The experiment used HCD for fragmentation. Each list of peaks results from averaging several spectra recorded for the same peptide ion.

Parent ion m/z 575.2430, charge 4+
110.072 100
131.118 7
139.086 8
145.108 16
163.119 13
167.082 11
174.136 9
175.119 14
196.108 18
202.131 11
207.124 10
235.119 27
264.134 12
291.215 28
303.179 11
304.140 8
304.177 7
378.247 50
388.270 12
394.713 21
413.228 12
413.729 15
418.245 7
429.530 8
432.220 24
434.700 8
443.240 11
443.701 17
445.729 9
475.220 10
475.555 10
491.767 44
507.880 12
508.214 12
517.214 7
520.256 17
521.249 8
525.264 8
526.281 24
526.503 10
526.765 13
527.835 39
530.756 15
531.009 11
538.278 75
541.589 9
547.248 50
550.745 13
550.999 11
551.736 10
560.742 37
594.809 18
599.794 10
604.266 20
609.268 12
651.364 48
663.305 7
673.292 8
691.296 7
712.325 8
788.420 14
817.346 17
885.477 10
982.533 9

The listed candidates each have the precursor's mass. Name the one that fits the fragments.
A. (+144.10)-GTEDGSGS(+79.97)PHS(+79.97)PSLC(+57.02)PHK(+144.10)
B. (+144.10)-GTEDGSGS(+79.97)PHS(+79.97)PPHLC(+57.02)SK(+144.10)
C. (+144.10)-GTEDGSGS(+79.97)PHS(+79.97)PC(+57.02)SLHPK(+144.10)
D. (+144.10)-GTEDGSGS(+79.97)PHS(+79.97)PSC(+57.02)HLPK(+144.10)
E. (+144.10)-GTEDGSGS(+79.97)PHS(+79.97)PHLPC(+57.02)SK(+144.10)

Select B ((+144.10)-GTEDGSGS(+79.97)PHS(+79.97)PPHLC(+57.02)SK(+144.10)). Matched b and y ions stand at 12 for A, 17 for B, 13 for C, 13 for D and 14 for E.

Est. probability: 95%
Peak labels: Imm-H 110.072; y3 538.278; y2 378.247; b4 547.248; y4 651.364; y7++ 491.767; y1 291.215; internal PH 235.119; b3 432.220; y8-H3PO4++ 526.281; y5++ 394.713; b5 604.266; y9-H3PO4++ 594.809; b8-H3PO4 817.346; whole tag 145.108; y5 788.420; parent-H3PO4++++ 550.745; b1 202.131; y6++ 443.240; parent-H3PO4++++ isotope 550.999; b2 303.179; y6 885.477; internal PH-CO 207.124; a1 174.136; y7 982.533; b6-H2O 673.292; y3-NH3 521.249; y9+++ 429.530; b6 691.296; a6 663.305